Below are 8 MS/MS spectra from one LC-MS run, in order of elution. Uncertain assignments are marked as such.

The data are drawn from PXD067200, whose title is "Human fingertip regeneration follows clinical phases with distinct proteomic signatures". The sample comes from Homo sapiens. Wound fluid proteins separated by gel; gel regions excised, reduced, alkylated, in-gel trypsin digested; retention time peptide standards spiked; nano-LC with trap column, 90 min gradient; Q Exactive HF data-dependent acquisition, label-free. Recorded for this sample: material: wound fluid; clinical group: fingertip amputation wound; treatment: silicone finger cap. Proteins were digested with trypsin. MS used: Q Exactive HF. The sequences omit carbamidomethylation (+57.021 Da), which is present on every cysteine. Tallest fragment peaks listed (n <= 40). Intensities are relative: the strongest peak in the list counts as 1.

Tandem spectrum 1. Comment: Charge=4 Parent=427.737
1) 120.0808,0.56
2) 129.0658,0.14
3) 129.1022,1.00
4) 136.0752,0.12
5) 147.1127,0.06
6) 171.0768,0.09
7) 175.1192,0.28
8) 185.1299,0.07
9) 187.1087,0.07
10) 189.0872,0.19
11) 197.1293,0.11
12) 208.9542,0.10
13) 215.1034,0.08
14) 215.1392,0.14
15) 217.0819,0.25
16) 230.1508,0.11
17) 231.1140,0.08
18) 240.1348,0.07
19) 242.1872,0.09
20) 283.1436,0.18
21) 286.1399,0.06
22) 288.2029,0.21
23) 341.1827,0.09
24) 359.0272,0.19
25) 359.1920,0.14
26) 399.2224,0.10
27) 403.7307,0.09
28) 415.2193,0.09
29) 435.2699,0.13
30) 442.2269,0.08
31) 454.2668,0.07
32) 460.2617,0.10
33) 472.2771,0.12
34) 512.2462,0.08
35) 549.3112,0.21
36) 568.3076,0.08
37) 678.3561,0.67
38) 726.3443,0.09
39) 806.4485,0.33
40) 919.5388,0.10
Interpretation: TKELTSELKENFIR
Estimated confidence: 0.99
Formula: C75H126N20O25
Matched intensity: 60%
Species: Homo sapiens
Fragment matches:
y1 175.1192
y2 288.2029
y3 435.2699
y4 549.3112
y5 678.3561
y6 806.4485
y6(2+) 403.7307
y7 919.5388
y9(2+) 568.3076
b2 230.1508
b3 359.1920
b4 472.2771
b3-H2O 341.1827
b4-H2O 454.2668
int. TS-H2O 171.0768
int. TS 189.0872
int. LT-H2O 197.1293
int. LT 215.1392
int. SE 217.0819
int. LK 242.1872
imm(F) 120.0808

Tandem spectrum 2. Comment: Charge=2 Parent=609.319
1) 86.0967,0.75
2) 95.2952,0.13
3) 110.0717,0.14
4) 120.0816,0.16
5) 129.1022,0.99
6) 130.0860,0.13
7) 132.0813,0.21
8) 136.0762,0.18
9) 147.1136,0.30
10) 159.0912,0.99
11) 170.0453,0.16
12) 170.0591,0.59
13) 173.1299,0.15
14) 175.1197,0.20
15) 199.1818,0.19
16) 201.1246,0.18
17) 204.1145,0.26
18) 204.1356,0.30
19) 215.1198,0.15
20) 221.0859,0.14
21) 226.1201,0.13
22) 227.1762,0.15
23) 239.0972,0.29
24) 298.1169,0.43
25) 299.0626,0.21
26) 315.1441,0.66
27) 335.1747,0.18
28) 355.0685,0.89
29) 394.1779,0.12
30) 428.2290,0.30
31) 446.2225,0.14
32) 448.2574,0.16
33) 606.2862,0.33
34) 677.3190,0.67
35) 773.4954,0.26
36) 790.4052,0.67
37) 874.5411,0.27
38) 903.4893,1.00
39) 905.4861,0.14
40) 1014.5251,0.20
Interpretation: WQLLASEGSAR
Estimated confidence: 0.99
Formula: C53H84N16O17
Matched intensity: 48%
Species: Homo sapiens
Fragment matches:
y1 175.1197
y6 606.2862
y7 677.3190
y8 790.4052
y9 903.4893
b2 315.1441
b3 428.2290
y10-NH3 1014.5251
b2-NH3 298.1169
int. LL-CO 199.1818
int. LL 227.1762
imm(L/I) 86.0967
imm(W) 159.0912

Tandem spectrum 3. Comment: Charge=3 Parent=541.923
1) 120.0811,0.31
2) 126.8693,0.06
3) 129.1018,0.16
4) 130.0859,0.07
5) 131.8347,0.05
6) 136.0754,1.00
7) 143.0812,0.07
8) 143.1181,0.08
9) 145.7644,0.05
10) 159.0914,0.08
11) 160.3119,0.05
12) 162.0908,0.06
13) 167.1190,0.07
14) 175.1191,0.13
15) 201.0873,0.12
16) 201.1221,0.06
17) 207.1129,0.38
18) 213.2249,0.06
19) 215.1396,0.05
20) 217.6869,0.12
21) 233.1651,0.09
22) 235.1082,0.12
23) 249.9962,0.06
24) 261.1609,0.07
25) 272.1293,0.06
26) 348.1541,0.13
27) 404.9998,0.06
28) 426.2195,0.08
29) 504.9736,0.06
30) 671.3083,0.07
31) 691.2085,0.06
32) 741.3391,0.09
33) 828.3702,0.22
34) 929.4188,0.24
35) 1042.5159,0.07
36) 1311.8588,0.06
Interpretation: YAAEFLTSWENHR
Estimated confidence: 0.99
Formula: C74H102N20O22
Matched intensity: 71%
Species: Homo sapiens
Fragment matches:
y1 175.1191
y3 426.2195
y5 741.3391
y6 828.3702
y7 929.4188
y8 1042.5159
b2 235.1082
a2 207.1129
int. AA 143.0812
int. AE 201.0873
int. LT 215.1396
int. FL-CO 233.1651
int. FL 261.1609
int. AEF 348.1541
imm(F) 120.0811
imm(Y) 136.0754
imm(W) 159.0914

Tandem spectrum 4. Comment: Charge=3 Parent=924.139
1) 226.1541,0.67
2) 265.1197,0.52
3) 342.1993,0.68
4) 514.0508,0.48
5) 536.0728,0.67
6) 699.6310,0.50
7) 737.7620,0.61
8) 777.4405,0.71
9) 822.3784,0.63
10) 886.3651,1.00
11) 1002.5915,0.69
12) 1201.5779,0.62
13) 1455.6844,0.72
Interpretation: LLDLDPRPTM[+15.9949]DGDPDTPKPVSFTVK
Estimated confidence: 0.60
Fragment matches:
y7 777.4405
y9 1002.5915
b3 342.1993
b13 1455.6844

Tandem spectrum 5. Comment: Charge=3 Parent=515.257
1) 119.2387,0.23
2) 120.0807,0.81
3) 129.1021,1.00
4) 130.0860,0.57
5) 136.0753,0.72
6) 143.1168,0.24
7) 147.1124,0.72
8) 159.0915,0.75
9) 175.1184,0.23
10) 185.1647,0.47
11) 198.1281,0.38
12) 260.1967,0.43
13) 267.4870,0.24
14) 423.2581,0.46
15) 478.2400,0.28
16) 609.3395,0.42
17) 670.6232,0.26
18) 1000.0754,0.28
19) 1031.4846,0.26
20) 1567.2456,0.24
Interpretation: KYWLNDDWYLK
Estimated confidence: 0.99
Formula: C76H102N16O19
Matched intensity: 59%
Species: Homo sapiens
Fragment matches:
y1 147.1124
y2 260.1967
y3 423.2581
y4 609.3395
b3 478.2400
y1-H2O 129.1021
y1-NH3 130.0860
imm(Y) 136.0753
imm(W) 159.0915

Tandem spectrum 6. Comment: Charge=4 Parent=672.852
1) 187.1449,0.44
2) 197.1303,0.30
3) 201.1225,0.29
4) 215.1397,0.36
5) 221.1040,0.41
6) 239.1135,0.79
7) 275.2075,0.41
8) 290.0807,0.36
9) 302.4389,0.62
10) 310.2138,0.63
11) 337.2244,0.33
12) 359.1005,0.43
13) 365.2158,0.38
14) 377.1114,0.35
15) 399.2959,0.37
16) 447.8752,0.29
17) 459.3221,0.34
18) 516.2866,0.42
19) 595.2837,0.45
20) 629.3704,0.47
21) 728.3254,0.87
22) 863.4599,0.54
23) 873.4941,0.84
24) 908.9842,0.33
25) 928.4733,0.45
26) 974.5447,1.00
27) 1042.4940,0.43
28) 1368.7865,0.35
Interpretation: LTLVCESAPGPITM[+15.9949]DLTGDLEALKK
Estimated confidence: 0.60
Fragment matches:
y2 275.2075
y4 459.3221
y8 873.4941
y9 974.5447
b2 215.1397
b2-H2O 197.1303
b3-H2O 310.2138
a2 187.1449
int. CES-H2O 359.1005
int. PGPI 365.2158
int. CES 377.1114

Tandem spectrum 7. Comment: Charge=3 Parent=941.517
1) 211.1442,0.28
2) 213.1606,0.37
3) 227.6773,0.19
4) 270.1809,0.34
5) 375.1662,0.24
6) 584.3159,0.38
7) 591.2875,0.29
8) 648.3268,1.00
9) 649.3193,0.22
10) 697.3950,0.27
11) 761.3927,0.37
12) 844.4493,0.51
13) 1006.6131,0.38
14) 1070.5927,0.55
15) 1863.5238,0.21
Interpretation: IVGAM[+15.9949]VQIITYRDYLPLVLGPTAM[+15.9949]R
Estimated confidence: 0.60
Fragment matches:
y5 591.2875
y7 761.3927
y10 1070.5927
b2 213.1606
b3 270.1809
y6-CH4SO 584.3159
y7-CH4SO 697.3950
int. M[+15.9949]VQ 375.1662

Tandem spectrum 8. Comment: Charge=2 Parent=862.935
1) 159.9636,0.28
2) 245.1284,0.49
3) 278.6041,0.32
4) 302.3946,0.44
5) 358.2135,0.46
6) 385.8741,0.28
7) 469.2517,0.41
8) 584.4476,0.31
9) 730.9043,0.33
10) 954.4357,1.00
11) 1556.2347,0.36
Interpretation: IPFINWPWSDFFR
Estimated confidence: 0.90
Formula: C88H113N19O18
Matched intensity: 40%
Species: Homo sapiens
Fragment matches:
y3 469.2517
y7 954.4357
b3 358.2135